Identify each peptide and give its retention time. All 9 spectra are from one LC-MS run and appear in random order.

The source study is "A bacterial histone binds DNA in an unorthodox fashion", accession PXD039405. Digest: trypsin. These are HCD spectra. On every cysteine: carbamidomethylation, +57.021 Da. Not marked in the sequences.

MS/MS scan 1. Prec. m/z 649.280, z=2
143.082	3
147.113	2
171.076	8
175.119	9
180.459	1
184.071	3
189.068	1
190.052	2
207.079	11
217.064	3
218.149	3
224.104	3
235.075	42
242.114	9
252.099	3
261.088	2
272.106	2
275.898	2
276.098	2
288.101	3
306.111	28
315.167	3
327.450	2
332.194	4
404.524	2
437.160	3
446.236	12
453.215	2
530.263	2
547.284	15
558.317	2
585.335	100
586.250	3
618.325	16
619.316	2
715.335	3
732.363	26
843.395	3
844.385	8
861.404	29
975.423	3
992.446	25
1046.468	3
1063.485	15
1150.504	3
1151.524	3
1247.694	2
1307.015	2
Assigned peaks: 147.113: y1+ +K | 218.149: y2+ +A | 332.194: y3+ +N | 446.236: y4+ +N | 547.284: y5+ +T | 618.325: y6+ +A | 732.363: y7+ +N | 861.404: y8+ +E | 992.446: y9+ +M | 1063.485: y10+ +A | 1150.504: y11+ +S | 235.075: b2+ +M[+15.9949]S | 306.111: b3+ +A | 315.167: y3-NH3+ | 530.263: y5-NH3+ | 715.335: y7-NH3+ | 843.395: y8-H2O+ | 844.385: y8-NH3+ | 975.423: y9-NH3+ | 1046.468: y10-NH3+ | 171.076: b2-CH4SO+ | 217.064: b2-H2O+ | 242.114: b3-CH4SO+ | 288.101: b3-H2O+ | 207.079: a2+ | 261.088: int ME
Potential peptides:
1) M[+15.9949]SAMENATNNAK: 99%
RT: 37.2 min

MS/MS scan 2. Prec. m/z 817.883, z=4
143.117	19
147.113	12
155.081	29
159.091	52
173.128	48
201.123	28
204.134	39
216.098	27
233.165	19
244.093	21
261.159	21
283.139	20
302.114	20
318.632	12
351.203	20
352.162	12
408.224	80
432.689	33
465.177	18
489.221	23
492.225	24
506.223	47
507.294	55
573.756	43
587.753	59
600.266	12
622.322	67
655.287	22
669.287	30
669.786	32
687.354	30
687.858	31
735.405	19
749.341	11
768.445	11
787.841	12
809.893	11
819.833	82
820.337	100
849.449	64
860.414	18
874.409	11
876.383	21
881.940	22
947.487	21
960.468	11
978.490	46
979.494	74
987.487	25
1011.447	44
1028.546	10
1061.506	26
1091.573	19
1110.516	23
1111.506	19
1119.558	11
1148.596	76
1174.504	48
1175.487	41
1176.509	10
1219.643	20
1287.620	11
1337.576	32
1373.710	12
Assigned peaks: 147.113: y1+ +K | 204.134: y2+ +G | 351.203: y3+ +F | 408.224: y4+ +G | 507.294: y5+ +V | 622.322: y6+ +D | 735.405: y7+ +I | 849.449: y8+ +N | 978.490: y9+ +E | 1091.573: y10+ +L | 1148.596: y11+ +G | 1219.643: y12+ +A | 1373.710: y14+ +PG | 687.354: y14++ | 352.162: b3+ +HDV | 489.221: b4+ +H | 318.632: b5++ +M[+15.9949] | 749.341: b6+ +I | 432.689: b7++ +D | 1011.447: b8+ +F | 506.223: b8++ | 1174.504: b9+ +Y | 587.753: b9++ | 1337.576: b10+ +Y | 669.287: b10++ | 819.833: b12++ +WD | 876.383: b13++ +I | 960.468: y9-H2O+ | 155.081: int GP | 173.128: int IS-CO | 201.123: int IS | 216.098: int EN-CO | 244.093: int EN | 283.139: int GPGA | 302.114: int WD | 465.177: int YWD | 159.091: W immonium | 669.786: b10++ iso1 | 687.858: y14++ iso1 | 820.337: b12++ iso1
Potential peptides:
1) HDVHM[+15.9949]IDFYYWDISGPGAGLENIDVGFGK: 99%
RT: 130.9 min

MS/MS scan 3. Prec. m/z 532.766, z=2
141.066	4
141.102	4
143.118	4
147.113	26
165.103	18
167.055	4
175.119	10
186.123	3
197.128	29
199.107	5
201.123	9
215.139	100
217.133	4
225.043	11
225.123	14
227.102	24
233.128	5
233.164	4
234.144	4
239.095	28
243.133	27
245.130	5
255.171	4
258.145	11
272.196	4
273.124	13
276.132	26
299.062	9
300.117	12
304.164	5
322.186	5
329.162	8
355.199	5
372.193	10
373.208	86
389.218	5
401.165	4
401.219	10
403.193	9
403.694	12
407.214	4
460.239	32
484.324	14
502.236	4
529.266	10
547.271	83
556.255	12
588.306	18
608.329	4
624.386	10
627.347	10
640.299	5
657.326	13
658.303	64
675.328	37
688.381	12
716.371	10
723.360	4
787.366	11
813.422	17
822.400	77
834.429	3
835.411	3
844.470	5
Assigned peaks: 147.113: y1+ +K | 373.208: y3+ +PE | 460.239: y4+ +S | 547.271: y5+ +S | 675.328: y6+ +Q | 822.400: y7+ +F | 243.133: b2+ +EL | 258.145: y2-H2O+ | 355.199: y3-H2O+ | 529.266: y5-H2O+ | 658.303: y6-NH3+ | 329.162: y6-H2O++ | 403.193: y7-NH3++ | 225.123: b2-H2O+ | 372.193: b3-H2O+ | 215.139: a2+ | 199.107: int PE-CO | 227.102: int PE | 276.132: int FQ | 389.218: int LFQ | 401.165: int SSPE
Potential peptides:
1) ELFQSSPEK: 99%
Likely interfering peptide: ISHM[+15.9949]ALLPQGQVER/3 at m/z 532.28, with 175.119: y1+ | 201.123: b2+ | 556.255: b5+ | 588.306: y5+ | 716.371: y6+ | 813.422: y7+
RT: 60.4 min

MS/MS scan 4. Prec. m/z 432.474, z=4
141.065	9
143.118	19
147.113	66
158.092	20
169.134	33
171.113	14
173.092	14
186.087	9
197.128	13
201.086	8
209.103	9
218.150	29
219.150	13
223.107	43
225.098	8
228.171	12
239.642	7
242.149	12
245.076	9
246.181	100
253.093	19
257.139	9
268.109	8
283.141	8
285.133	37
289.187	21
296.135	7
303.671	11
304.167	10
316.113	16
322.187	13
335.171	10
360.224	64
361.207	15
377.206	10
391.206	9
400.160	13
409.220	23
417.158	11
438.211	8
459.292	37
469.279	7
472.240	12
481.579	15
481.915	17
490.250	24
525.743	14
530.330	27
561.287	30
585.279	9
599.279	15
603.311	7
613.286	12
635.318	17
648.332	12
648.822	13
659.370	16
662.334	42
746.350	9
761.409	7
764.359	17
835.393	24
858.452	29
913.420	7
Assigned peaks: 147.113: y1+ +K | 246.181: y2+ +V | 361.207: y3+ +D | 490.250: y4+ +E | 561.287: y5+ +A | 662.334: y6+ +T | 761.409: y7+ +V | 858.452: y8+ +P | 648.332: y12++ | 481.579: y13+++ +F | 186.087: b2+ +NA | 228.171: y2-H2O+ | 472.240: y4-H2O+ | 158.092: a2+ | 316.113: int AED | 400.160: int FHD | 417.158: int TAED | 438.211: int HDGK | 481.915: y13+++ iso1
Potential peptides:
1) NAVFHDGKPVTAEDVK: 99%
Likely interfering peptide: LAHSPEEAVAAAK/3 at m/z 431.90, with 218.150: y2+ | 289.187: y3+ | 322.187: b3+ | 360.224: y4+ | 409.220: b4+ | 459.292: y5+ | 530.330: y6+ | 635.318: b6+ | 659.370: y7+ | 764.359: b7+ | 835.393: b8+
RT: 51.1 min

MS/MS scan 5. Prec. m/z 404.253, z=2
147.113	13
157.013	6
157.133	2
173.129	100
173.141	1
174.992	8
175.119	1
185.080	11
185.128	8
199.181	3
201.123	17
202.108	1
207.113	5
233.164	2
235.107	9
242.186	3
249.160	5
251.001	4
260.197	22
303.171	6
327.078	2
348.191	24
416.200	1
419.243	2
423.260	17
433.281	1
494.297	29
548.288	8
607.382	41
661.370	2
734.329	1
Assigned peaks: 147.113: y1+ +K | 260.197: y2+ +L | 423.260: y3+ +Y | 494.297: y4+ +A | 607.382: y5+ +I | 201.123: b2+ +SL | 242.186: y2-H2O+ | 173.129: a2+ | 157.133: int IA-CO | 185.128: int IA | 207.113: int AY-CO | 235.107: int AY | 348.191: int IAY
Potential peptides:
1) SLIAYLK: 99%
RT: 95.0 min

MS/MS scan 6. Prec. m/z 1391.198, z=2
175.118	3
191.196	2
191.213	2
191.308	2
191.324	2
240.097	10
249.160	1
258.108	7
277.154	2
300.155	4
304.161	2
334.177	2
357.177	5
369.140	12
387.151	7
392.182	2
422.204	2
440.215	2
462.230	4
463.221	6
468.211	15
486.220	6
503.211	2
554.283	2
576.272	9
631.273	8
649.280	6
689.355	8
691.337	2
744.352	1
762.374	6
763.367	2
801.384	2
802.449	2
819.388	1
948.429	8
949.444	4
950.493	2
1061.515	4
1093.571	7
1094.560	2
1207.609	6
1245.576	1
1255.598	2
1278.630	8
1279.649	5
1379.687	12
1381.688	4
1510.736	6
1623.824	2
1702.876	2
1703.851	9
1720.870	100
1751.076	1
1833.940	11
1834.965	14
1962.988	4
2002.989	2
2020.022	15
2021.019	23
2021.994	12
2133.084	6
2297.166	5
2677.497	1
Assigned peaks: 175.118: y1+ +R | 304.161: y2+ +E | 462.230: y4+ +GT | 576.272: y5+ +N | 689.355: y6+ +I | 802.449: y7+ +I | 1093.571: y10+ +GSF | 1207.609: y11+ +N | 1278.630: y12+ +A | 1379.687: y13+ +T | 1510.736: y14+ +M | 1623.824: y15+ +L | 1720.870: y16+ +P | 1833.940: y17+ +I | 1962.988: y18+ +E | 2020.022: y19+ +G | 2133.084: y20+ +L | 258.108: b2+ +EQ | 387.151: b3+ +E | 486.220: b4+ +V | 649.280: b5+ +Y | 762.374: b6+ +L | 819.388: b7+ +G | 948.429: b8+ +E | 1061.515: b9+ +I | 1702.876: y16-H2O+ | 1703.851: y16-NH3+ | 2002.989: y19-NH3+ | 240.097: b2-H2O+ | 369.140: b3-H2O+ | 468.211: b4-H2O+ | 631.273: b5-H2O+ | 744.352: b6-H2O+ | 801.384: b7-H2O+ | 249.160: int YL-CO | 277.154: int YL | 300.155: int LGE | 334.177: int YLG | 357.177: int QEV | 392.182: int EVY | 463.221: int YLGE | 2021.019: y19+ iso1
Potential peptides:
1) EQEVYLGEIPLMTANGSFIINGTER: 99%
RT: 136.8 min

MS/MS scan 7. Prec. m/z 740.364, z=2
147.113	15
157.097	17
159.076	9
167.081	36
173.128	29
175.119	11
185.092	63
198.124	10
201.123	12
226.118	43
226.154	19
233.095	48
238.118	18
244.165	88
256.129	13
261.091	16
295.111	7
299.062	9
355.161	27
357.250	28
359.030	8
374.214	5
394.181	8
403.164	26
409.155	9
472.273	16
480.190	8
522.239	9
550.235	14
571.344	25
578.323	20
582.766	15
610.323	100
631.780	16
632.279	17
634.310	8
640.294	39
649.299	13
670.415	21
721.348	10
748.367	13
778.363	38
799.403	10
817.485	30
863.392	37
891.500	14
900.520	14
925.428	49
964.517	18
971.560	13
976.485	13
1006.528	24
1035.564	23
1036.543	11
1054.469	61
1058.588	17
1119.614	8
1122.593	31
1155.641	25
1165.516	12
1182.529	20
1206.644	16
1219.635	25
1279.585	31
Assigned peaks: 147.113: y1+ +K | 244.165: y2+ +P | 357.250: y3+ +L | 472.273: y4+ +D | 571.344: y5+ +V | 670.415: y6+ +V | 817.485: y7+ +F | 964.517: y8+ +M[+15.9949] | 1035.564: y9+ +A | 1122.593: y10+ +S | 1219.635: y11+ +P | 610.323: y11++ | 261.091: b2+ +EM | 226.154: y2-H2O+ | 900.520: y8-CH4SO+ | 971.560: y9-CH4SO+ | 1058.588: y10-CH4SO+ | 1155.641: y11-CH4SO+ | 578.323: y11-CH4SO++ | 233.095: a2+ | 238.118: int PSA-H2O | 256.129: int PSA | 394.181: int M[+15.9949]FV | 403.164: int PSAM[+15.9949] | 550.235: int PSAM[+15.9949]F | 649.299: int PSAM[+15.9949]FV
Potential peptides:
1) EMPSAM[+15.9949]FVVDLPK: 99%
Likely interfering peptide: SALSLDYQLIAGAR/2 at m/z 739.40, with 159.076: b2+ | 175.119: y1+ | 374.214: y4+ | 891.500: y8+ | 1006.528: y9+ | 1119.614: y10+ | 1206.644: y11+
RT: 123.0 min

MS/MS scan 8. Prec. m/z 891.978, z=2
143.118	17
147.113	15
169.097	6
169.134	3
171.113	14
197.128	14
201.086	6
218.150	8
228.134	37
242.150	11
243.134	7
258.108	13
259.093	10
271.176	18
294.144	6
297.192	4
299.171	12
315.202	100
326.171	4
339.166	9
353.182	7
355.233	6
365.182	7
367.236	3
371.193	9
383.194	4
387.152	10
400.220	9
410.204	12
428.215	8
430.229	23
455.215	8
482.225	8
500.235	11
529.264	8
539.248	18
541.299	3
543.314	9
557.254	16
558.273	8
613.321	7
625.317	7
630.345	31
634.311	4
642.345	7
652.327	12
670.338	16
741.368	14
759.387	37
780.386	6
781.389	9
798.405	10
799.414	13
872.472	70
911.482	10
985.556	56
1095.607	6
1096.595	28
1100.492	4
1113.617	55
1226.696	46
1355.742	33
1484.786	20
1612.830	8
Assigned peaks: 147.113: y1+ +K | 218.150: y2+ +A | 315.202: y3+ +P | 430.229: y4+ +D | 543.314: y5+ +L | 630.345: y6+ +S | 759.387: y7+ +E | 872.472: y8+ +L | 985.556: y9+ +I | 1113.617: y10+ +Q | 1226.696: y11+ +L | 1355.742: y12+ +E | 1484.786: y13+ +E | 1612.830: y15+ +GA | 171.113: b2+ +GL | 228.134: b3+ +G | 299.171: b4+ +A | 428.215: b5+ +E | 557.254: b6+ +E | 670.338: b7+ +L | 798.405: b8+ +Q | 911.482: b9+ +I | 297.192: y3-H2O+ | 613.321: y6-NH3+ | 1095.607: y10-H2O+ | 1096.595: y10-NH3+ | 410.204: b5-H2O+ | 539.248: b6-H2O+ | 652.327: b7-H2O+ | 780.386: b8-H2O+ | 143.118: a2+ | 271.176: a4+ | 400.220: a5+ | 529.264: a6+ | 642.345: a7+ | 169.097: int PA | 201.086: int AE | 242.150: int LQ | 243.134: int EL | 258.108: int GAE | 259.093: int EE | 326.171: int LDP | 353.182: int ELQ-H2O | 355.233: int LQI | 371.193: int ELQ | 387.152: int GAEE | 500.235: int EELQ
Potential peptides:
1) GLGAEELQILESLDPAK: 99%
RT: 135.6 min

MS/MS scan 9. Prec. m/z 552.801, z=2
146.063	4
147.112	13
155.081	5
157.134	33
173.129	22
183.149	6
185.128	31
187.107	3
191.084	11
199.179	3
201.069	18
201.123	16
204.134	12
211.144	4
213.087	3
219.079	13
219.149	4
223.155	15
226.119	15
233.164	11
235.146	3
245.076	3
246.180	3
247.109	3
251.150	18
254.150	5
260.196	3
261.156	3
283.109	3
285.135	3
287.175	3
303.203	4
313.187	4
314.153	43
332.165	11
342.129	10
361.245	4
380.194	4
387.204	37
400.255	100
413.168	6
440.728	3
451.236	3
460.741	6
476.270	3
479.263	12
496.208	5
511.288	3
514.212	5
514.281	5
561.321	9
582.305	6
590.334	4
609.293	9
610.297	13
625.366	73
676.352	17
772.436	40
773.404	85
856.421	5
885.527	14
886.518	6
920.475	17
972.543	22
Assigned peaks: 147.112: y1+ +K | 260.196: y2+ +L | 361.245: y3+ +T | 561.321: y5+ +EA | 676.352: y6+ +D | 773.404: y7+ +P | 387.204: y7++ | 920.475: y8+ +F | 460.741: y8++ | 185.128: b2+ +AL | 157.134: a2+ | 342.129: int PDE | 413.168: int PDEA | 514.212: int PDEAT
Potential peptides:
1) ALFPDEATLK: 95%
Likely interfering peptide: MSLFPQPGVK/2 at m/z 552.30, with 219.079: b2+ | 246.180: y2+ | 303.203: y3+ | 332.165: b3+ | 400.255: y4+ | 625.366: y6+ | 772.436: y7+
RT: 99.0 min